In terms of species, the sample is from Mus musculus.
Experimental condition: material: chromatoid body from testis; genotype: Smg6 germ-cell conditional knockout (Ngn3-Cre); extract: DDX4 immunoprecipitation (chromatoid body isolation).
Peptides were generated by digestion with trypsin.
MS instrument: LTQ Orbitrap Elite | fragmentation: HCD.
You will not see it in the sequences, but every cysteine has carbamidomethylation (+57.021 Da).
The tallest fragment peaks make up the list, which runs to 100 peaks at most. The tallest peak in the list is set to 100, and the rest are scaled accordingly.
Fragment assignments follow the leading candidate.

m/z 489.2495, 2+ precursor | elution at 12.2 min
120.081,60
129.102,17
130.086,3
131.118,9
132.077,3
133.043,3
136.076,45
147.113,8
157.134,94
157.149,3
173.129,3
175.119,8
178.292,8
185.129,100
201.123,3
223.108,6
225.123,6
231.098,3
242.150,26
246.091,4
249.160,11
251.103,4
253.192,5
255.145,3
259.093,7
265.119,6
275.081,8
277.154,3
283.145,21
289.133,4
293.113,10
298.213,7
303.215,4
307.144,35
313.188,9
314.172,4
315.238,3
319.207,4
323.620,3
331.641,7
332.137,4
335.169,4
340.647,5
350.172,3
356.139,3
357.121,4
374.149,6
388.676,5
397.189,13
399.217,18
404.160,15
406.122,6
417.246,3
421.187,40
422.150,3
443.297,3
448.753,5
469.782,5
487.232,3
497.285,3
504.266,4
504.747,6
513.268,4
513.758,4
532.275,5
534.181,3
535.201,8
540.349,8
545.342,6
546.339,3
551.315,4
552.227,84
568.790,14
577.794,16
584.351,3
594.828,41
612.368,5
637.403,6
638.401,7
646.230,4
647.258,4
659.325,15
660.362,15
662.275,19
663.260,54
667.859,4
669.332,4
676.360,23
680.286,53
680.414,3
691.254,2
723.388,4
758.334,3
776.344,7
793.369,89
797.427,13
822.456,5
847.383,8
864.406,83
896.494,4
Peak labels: 147.11 (y1), 307.14 (y2), 421.19 (y3), 552.23 (y4), 680.29 (y5), 340.65 (y5(2+)), 793.37 (y6), 397.19 (y6(2+)), 864.41 (y7), 185.13 (b2), 298.21 (b3), 129.10 (y1-H2O), 130.09 (y1-NH3), 289.13 (y2-H2O), 404.16 (y3-NH3), 535.20 (y4-NH3), 663.26 (y5-NH3), 332.14 (y5-NH3(2+)), 776.34 (y6-NH3), 388.68 (y6-NH3(2+)), 847.38 (y7-NH3), 157.13 (a2), 242.15 (int(LQ)), 246.09 (int(MN)), 275.08 (int(NC)), 313.19 (int(ALQ)), 374.15 (int(QMN)), 406.12 (int(MNC)), 487.23 (int(LQMN)), 534.18 (int(QMNC)), 133.04 (imm(C(cam)))
Top hit: IALQMNCK (0.99)
PTMs: only the fixed ones
Formula: C40H72N12O12S2
Mass error: +1.1 ppm
Protein: Piwi-like protein 1 (Piwil1, Q9JMB7)
Location: 605-612
Species: Mus musculus
Observed mass: 976.484 Da